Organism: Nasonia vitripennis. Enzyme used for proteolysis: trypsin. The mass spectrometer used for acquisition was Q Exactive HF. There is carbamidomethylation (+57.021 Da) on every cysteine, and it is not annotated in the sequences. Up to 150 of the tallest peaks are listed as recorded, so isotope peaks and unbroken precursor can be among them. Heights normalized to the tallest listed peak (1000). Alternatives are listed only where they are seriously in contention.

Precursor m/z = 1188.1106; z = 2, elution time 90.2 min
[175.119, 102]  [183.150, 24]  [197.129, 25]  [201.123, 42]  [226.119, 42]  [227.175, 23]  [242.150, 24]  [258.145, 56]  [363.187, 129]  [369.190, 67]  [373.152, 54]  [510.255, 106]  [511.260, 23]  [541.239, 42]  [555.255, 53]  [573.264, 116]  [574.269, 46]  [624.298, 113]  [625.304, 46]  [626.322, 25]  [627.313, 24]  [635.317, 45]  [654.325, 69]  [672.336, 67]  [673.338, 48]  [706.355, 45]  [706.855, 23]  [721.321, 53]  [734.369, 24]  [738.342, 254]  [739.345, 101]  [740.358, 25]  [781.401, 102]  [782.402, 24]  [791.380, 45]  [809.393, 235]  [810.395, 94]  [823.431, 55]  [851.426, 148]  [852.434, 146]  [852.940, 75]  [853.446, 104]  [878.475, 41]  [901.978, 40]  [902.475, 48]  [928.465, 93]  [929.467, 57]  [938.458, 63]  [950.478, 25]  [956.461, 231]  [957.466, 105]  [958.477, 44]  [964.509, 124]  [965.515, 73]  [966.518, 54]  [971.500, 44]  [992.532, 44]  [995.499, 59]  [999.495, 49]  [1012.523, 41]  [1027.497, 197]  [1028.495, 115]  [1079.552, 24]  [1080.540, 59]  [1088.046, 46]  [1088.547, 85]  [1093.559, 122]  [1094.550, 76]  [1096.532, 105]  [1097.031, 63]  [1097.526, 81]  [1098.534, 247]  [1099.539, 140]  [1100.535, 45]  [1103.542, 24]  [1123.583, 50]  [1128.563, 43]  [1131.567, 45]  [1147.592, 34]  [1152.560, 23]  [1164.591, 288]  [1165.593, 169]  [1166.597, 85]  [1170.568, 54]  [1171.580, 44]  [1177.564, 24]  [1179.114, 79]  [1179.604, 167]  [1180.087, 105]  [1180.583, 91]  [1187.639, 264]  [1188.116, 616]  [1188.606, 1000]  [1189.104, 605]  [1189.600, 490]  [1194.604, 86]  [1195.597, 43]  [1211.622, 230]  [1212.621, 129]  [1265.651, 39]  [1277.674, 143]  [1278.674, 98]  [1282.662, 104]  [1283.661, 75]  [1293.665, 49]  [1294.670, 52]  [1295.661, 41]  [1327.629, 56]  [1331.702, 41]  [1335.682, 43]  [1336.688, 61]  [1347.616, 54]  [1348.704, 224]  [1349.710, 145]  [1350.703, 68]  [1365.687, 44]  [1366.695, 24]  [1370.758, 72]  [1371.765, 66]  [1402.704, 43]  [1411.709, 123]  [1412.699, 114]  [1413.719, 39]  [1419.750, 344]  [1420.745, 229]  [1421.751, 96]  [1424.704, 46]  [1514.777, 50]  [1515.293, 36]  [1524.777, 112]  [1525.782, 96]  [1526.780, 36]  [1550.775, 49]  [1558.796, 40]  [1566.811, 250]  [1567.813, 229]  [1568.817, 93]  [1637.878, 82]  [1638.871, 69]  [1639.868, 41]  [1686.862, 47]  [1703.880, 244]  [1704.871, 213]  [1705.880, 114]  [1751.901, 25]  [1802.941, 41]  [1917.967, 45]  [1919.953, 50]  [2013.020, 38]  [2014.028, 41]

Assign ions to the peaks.
y3 +SEK (363.187) | y4 +F (510.255) | y5 +N (624.298) | y6 +N (738.342) | y7 +I (851.426) | y8 +L (964.509) | y9 +E (1093.559) | y10 +A (1164.591) | y11 +I (1277.674) | y12 +A (1348.704) | y13 +A (1419.750) | y14 +F (1566.811) | y15 +H (1703.880) | y16 +V (1802.941) | y16^2 (901.978) | y17 +D (1917.967) | y19^2 +WA (1088.046) | y20^2 +S (1131.567) | b2 +LS (201.123) | b5 +WAD (573.264) | b6 +V (672.336) | b7 +H (809.393) | b8 +F (956.461) | b9 +A (1027.497) | b10 +A (1098.534) | b11 +I (1211.622) | b12 +A (1282.662) | b13 +E (1411.709) | b13^2 (706.355) | b14 +L (1524.777) | b15 +I (1637.878) | b16 +N (1751.901) | b18 +NF (2013.020) | y2-H2O (258.145) | y6-NH3 (721.321) | y15-NH3 (1686.862) | y17-H2O^2 (950.478) | b3-H2O (369.190) | b5-H2O (555.255) | b6-H2O (654.325) | b7-H2O (791.380) | b8-H2O (938.458) | a7 (781.401) | a8 (928.465) | prec-NH3^2 (1179.604) | int. LI (227.175) | int. WAD (373.152) | y4 13C (511.260) | b5 13C (574.269) | y5 13C (625.304) | b6 13C (673.338) | b13^2 13C (706.855) | y6 13C (739.345) | a7 13C (782.402) | b7 13C (810.395) | y7 13C (852.434) | y16^2 13C (902.475) | a8 13C (929.467) | b8 13C (957.466) | b8 13C2 (958.477) | y8 13C (965.515) | y8 13C2 (966.518) | b9 13C (1028.495) | y19^2 13C (1088.547) | b10 13C (1099.539) | b10 13C2 (1100.535) | y10 13C (1165.593) | y10 13C2 (1166.597) | b11 13C (1212.621) | y11 13C (1278.674) | b12 13C (1283.661) | y12 13C (1349.710) | y12 13C2 (1350.703) | y13 13C (1420.745) | y13 13C2 (1421.751) | b14 13C (1525.782) | b14 13C2 (1526.780) | y14 13C (1567.813) | y14 13C2 (1568.817) | b15 13C (1638.871) | b15 13C2 (1639.868) | y15 13C (1704.871) | y15 13C2 (1705.880) | b18 13C (2014.028)

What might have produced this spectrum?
{"LSWADVHFAAIAELINNFSEK": "99%"}

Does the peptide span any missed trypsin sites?
No site was missed.

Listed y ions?
y3, y4, y5, y6, y7, y8, y9, y10, y11, y12, y13, y14, y15, y16, y17, y19 and y20.